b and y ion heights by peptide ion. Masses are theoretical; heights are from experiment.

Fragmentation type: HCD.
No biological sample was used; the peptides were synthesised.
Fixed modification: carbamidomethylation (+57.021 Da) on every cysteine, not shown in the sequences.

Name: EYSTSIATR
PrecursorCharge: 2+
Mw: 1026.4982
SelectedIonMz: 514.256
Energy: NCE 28
productMz: [175.119, 274.164, 276.167, 293.113, 324.687, 347.204, 368.203, 380.145, 460.288, 547.320, 648.367, 735.400, 898.463]
y: [7, 1, 15, 15, 5, 72, 3, 2, 41, 84, 38, 100, 3]
ion: ["y_1", "y_5(2+)", "y_2", "b_2", "y_6(2+)", "y_3", "y_7(2+)", "b_3", "y_4", "y_5", "y_6", "y_7", "y_8"]

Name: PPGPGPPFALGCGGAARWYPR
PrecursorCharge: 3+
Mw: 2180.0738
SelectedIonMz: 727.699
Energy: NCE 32
productMz: [136.074, 175.119, 195.113, 252.134, 272.172, 349.187, 406.208, 597.285, 621.314, 625.796, 682.338, 717.857, 747.382, 791.391, 818.420, 839.917, 888.444, 916.954, 955.462, 965.481, 993.991, 1042.518]
y: [19, 31, 17, 32, 16, 10, 20, 12, 10, 17, 17, 32, 14, 28, 28, 95, 93, 74, 17, 53, 100, 51]
ion: ["imm(Y)", "y_1", "b_2", "b_3", "y_2", "b_4", "b_5", "y_10(2+)", "y_4", "y_11(2+)", "y_12(2+)", "y_13(2+)", "b_8", "y_14(2+)", "b_9", "y_15(2+)", "y_16(2+)", "y_17(2+)", "b_19(2+)", "y_18(2+)", "y_19(2+)", "y_20(2+)"]

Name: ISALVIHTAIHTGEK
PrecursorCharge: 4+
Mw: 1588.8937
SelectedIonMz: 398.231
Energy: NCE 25
productMz: [147.113, 201.123, 272.160, 276.155, 286.145, 331.842, 333.177, 342.687, 369.537, 378.206, 385.245, 402.559, 428.730, 434.225, 440.254, 463.933, 484.313, 492.944, 497.259, 553.801, 571.283, 603.336, 659.878, 684.367, 695.396, 755.405, 856.452, 906.541, 993.511, 1106.595]
y: [7, 13, 26, 1, 5, 3, 5, 2, 8, 2, 2, 10, 6, 14, 34, 16, 2, 19, 68, 53, 12, 72, 100, 8, 13, 14, 31, 2, 12, 2]
ion: ["y_1", "b_2", "b_3", "y_2", "y_5(2+)", "y_9(3+)", "y_3", "y_6(2+)", "y_10(3+)", "y_7(2+)", "b_4", "y_11(3+)", "y_8(2+)", "y_4", "y_12(3+)", "y_13(3+)", "b_5", "y_14(3+)", "y_9(2+)", "y_10(2+)", "y_5", "y_11(2+)", "y_12(2+)", "y_6", "y_13(2+)", "y_7", "y_8", "b_9", "y_9", "y_10"]

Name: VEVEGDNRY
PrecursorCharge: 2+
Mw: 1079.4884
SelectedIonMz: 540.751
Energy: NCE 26
productMz: [182.081, 229.118, 328.187, 338.182, 377.162, 426.696, 450.215, 452.225, 457.229, 491.217, 514.251, 567.252, 624.274, 629.278, 743.321, 753.316, 852.385, 899.422, 981.427]
y: [2, 100, 16, 1, 2, 22, 2, 9, 6, 3, 1, 4, 43, 1, 1, 48, 72, 1, 9]
ion: ["y_1", "b_2", "b_3", "y_2", "y_6(2+)", "y_7(2+)", "b_8(2+)", "y_3", "b_4", "y_8(2+)", "b_5", "y_4", "y_5", "b_6", "b_7", "y_6", "y_7", "b_8", "y_8"]

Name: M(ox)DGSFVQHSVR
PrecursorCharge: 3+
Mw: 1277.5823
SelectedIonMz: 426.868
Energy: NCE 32
productMz: [175.119, 181.113, 249.643, 263.070, 274.187, 313.672, 320.091, 361.219, 363.206, 407.123, 436.741, 480.257, 498.278, 508.767, 554.192, 566.281, 626.337, 725.405, 872.474, 959.506]
y: [32, 1, 26, 11, 12, 7, 3, 70, 28, 1, 18, 13, 100, 11, 2, 5, 74, 30, 8, 2]
ion: ["y_1", "y_3(2+)", "y_4(2+)", "b_2", "y_2", "y_5(2+)", "b_3", "y_3", "y_6(2+)", "b_4", "y_7(2+)", "y_8(2+)", "y_4", "y_9(2+)", "b_5", "y_10(2+)", "y_5", "y_6", "y_7", "y_8"]

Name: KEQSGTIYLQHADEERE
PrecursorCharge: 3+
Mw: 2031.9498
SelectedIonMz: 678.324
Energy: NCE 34
productMz: [148.060, 258.145, 304.162, 386.203, 433.204, 443.188, 454.230, 473.235, 507.218, 530.257, 562.247, 563.760, 631.305, 643.330, 645.291, 677.274, 678.849, 701.833, 736.362, 744.389, 748.311, 752.357, 780.868, 824.384, 865.405, 885.370, 888.413, 907.452, 952.935, 1013.428, 1020.536, 1126.512, 1148.595, 1289.576, 1402.660]
y: [17, 16, 25, 9, 46, 61, 2, 3, 4, 4, 48, 9, 18, 7, 20, 49, 19, 7, 3, 39, 100, 6, 7, 14, 2, 84, 7, 27, 12, 28, 8, 20, 10, 17, 3]
ion: ["y_1", "b_2", "y_2", "b_3", "y_3", "y_7(2+)", "b_8(2+)", "b_4", "y_8(2+)", "b_5", "y_4", "y_9(2+)", "b_6", "b_11(2+)", "y_10(2+)", "y_5", "b_12(2+)", "y_11(2+)", "b_13(2+)", "b_7", "y_6", "y_12(2+)", "y_13(2+)", "y_14(2+)", "b_15(2+)", "y_7", "y_15(2+)", "b_8", "y_16(2+)", "y_8", "b_9", "y_9", "b_10", "y_10", "y_11"]

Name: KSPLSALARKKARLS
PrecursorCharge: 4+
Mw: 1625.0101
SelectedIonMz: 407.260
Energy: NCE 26
productMz: [106.050, 157.097, 213.639, 216.134, 257.155, 287.687, 292.674, 310.538, 313.187, 348.233, 351.735, 371.912, 375.235, 394.256, 400.923, 426.271, 429.785, 438.617, 446.272, 465.304, 470.968, 499.979, 513.303, 521.846, 526.832, 557.364, 574.367, 584.340, 600.880, 657.422, 697.424, 702.462, 705.949]
y: [1, 3, 1, 3, 3, 2, 1, 1, 15, 17, 1, 19, 1, 2, 24, 16, 3, 2, 5, 74, 58, 40, 8, 95, 2, 75, 2, 10, 100, 14, 1, 1, 1]
ion: ["y_1", "b_3(2+)", "b_4(2+)", "b_2", "b_5(2+)", "y_5(2+)", "b_6(2+)", "y_8(3+)", "b_3", "y_9(3+)", "y_6(2+)", "y_10(3+)", "y_3", "b_11(3+)", "y_11(3+)", "b_4", "y_7(2+)", "y_12(3+)", "y_4", "y_8(2+)", "y_13(3+)", "y_14(3+)", "b_5", "y_9(2+)", "b_10(2+)", "y_10(2+)", "y_5", "b_6", "y_11(2+)", "y_12(2+)", "b_7", "y_6", "y_13(2+)"]

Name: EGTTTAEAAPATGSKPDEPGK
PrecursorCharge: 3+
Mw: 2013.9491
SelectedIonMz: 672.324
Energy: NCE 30
productMz: [147.113, 187.071, 288.119, 301.187, 430.230, 592.301, 627.820, 642.309, 663.338, 727.860, 763.378, 813.902, 864.426, 914.458, 1015.505, 1086.543, 1183.595, 1254.632]
y: [10, 9, 5, 31, 11, 100, 22, 23, 42, 52, 58, 32, 12, 12, 8, 10, 52, 6]
ion: ["y_1", "b_2", "b_3", "y_3", "y_4", "y_12(2+)", "y_13(2+)", "y_6", "y_14(2+)", "y_15(2+)", "y_16(2+)", "y_17(2+)", "y_18(2+)", "y_9", "y_10", "y_11", "y_12", "y_13"]

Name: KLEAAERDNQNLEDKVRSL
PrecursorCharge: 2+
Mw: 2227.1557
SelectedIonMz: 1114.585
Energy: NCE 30
productMz: [375.235, 474.303, 602.398, 642.346, 717.425, 756.376, 793.916, 798.447, 813.890, 846.468, 877.937, 893.956, 913.474, 927.471, 929.474, 959.552, 993.996, 1005.522, 1027.517, 1049.038, 1050.538, 1073.595, 1201.654, 1315.696, 1511.745, 1626.772]
y: [6, 3, 100, 6, 17, 2, 20, 6, 2, 3, 4, 3, 31, 9, 43, 3, 6, 25, 4, 8, 7, 4, 3, 16, 5, 6]
ion: ["y_3", "y_4", "y_5", "b_6", "y_6", "b_13(2+)", "y_13(2+)", "b_7", "b_14(2+)", "y_7", "b_15(2+)", "y_15(2+)", "b_8", "b_16(2+)", "y_16(2+)", "y_8", "y_17(2+)", "b_17(2+)", "b_9", "b_18(2+)", "y_18(2+)", "y_9", "y_10", "y_11", "b_13", "b_14"]